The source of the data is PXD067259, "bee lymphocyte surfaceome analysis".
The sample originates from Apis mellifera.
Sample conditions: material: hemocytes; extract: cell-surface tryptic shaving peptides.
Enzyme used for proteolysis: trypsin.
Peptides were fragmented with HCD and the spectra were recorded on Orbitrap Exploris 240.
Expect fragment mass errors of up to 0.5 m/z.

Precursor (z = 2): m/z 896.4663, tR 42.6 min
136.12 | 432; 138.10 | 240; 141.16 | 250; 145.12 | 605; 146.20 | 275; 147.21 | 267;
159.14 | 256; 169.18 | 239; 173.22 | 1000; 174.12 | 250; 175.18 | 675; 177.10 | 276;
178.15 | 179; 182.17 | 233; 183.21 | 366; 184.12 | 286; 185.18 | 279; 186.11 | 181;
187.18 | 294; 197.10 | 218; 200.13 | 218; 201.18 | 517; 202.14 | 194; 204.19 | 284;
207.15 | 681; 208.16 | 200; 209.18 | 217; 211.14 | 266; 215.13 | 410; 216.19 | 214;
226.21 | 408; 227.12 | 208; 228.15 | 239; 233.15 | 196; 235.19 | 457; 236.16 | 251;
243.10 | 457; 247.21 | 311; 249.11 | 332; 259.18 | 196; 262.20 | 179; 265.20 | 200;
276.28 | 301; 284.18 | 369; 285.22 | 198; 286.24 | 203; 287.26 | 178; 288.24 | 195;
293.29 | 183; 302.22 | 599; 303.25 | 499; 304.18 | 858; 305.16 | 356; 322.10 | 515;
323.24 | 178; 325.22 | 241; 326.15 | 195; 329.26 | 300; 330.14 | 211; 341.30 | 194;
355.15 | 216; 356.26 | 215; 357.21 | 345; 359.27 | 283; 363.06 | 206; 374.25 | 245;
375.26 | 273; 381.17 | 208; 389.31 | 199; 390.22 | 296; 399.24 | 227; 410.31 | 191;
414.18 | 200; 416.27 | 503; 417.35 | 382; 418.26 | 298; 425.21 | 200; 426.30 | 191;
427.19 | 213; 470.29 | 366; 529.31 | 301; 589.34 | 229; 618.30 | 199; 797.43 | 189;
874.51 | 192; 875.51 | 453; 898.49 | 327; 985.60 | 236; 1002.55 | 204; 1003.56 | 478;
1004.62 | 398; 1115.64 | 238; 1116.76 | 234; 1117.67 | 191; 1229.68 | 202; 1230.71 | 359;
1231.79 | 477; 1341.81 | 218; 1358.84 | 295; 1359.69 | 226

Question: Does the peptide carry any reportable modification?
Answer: No, none.

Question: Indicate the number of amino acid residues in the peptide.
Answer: 15 residues.

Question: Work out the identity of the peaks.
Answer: [(175.18, "y1"), (207.15, "a2"), (235.19, "b2"), (286.24, "y2-NH3"), (303.25, "y2"), (304.18, "b3-H2O"), (322.10, "b3"), (399.24, "y3-NH3"), (416.27, "y3"), (529.31, "y4"), (874.51, "y7"), (985.60, "y8-NH3"), (1002.55, "y8"), (1115.64, "y9"), (1229.68, "y10")]

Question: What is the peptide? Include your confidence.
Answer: SFSLQNLQSEEILQR
Estimated probability: 0.99
Lower-ranked matches: none in contention

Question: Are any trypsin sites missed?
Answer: No missed cleavages.

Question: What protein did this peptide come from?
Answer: NADH dehydrogenase [ubiquinone] 1 alpha subcomplex subunit 2 (727049, A0A7M7H075), residues 70 to 84.